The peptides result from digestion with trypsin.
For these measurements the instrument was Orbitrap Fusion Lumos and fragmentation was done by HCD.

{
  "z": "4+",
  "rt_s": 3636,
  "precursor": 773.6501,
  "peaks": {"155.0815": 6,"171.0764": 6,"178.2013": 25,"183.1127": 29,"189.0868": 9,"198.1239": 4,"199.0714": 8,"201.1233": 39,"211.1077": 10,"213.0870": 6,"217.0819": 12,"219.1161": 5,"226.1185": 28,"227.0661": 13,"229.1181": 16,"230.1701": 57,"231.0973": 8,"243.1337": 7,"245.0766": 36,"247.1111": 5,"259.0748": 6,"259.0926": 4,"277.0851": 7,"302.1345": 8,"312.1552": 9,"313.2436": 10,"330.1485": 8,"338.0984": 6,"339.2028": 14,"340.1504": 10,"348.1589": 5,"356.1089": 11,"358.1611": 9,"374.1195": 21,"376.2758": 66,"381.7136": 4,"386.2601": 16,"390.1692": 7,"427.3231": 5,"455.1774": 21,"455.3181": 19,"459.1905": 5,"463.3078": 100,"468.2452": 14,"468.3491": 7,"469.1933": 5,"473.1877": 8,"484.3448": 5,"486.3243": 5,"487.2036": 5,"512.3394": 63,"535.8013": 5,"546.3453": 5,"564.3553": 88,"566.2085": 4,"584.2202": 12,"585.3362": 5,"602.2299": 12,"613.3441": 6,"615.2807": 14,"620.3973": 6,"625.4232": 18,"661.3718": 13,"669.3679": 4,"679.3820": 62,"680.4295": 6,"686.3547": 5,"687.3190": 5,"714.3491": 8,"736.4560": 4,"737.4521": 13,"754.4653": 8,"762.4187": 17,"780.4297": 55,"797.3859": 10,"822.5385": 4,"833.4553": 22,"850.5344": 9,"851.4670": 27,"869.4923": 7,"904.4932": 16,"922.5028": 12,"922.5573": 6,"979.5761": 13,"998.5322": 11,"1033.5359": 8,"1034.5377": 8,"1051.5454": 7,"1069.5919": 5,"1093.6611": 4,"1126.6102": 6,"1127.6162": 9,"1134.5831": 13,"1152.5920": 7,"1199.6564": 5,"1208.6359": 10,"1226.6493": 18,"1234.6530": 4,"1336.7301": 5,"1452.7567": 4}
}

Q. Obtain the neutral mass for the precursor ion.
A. 3090.571 Da = 4 × (m/z − 1.00728).

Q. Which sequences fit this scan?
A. EVEDELGPK(tmt)PQLEM(ox)VTEAATDTSK(tmt) [0.90]; or EVEDELGPK(tmt)P(ox)QLEMVTEAATDTSK(tmt) [0.05]

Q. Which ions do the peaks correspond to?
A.
  155.08 GP internal
  171.08 TS-H2O internal
  189.09 TS internal
  198.12 PQ-CO internal
  199.07 TD-H2O internal
  201.12 a2
  211.11 b2-H2O
  213.09 TE-H2O internal
  217.08 TD internal
  219.12 M(ox)V-CO internal
  226.12 PQ internal
  227.07 ED-H2O internal
  229.12 b2
  230.17 intact tag
  231.10 TE internal
  243.13 EL internal
  245.08 ED internal
  247.11 M(ox)V internal
  259.07 EM(ox)-H2O internal
  277.09 EM(ox) internal
  302.13 TEA internal
  330.15 M(ox)VT-H2O internal
  339.20 PQL internal
  340.15 b3-H2O
  348.16 M(ox)VT internal
  356.11 EDE-H2O internal
  358.16 b3
  374.12 EDE internal
  376.28 y1
  381.71 y5-H2O^2
  390.17 LEM(ox) internal
  427.32 PK(tmt)-CO internal
  455.18 b4-H2O
  455.32 PK(tmt) internal
  463.31 y2
  468.25 PQLE internal
  473.19 b4
  487.20 EDEL internal
  512.34 GPK(tmt) internal
  546.35 y3-H2O
  564.36 y3
  584.22 b5-H2O
  602.23 b5
  615.28 PQLEM(ox) internal
  625.42 LGPK(tmt) internal
  661.37 y4-H2O
  679.38 y4
  680.43 PK(tmt)PQ internal
  714.35 PQLEM(ox)V internal
  762.42 y5-H2O
  780.43 y5
  833.46 y6-H2O
  851.47 y6
  904.49 y7-H2O
  922.50 y7
  922.56 PK(tmt)PQLE internal
  1033.54 y8-H2O
  1034.54 y8-H2O+i
  1051.55 y8
  1134.58 y9-H2O
  1152.59 y9
  1208.64 b9-H2O
  1226.65 b9

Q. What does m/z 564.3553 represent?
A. You are looking at y3 at m/z 564.3553, which corresponds to the last 3 residues (TSK), charge 1+.

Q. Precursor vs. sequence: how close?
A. Calculation gives m/z 773.6494, hence an error of +0.9 ppm.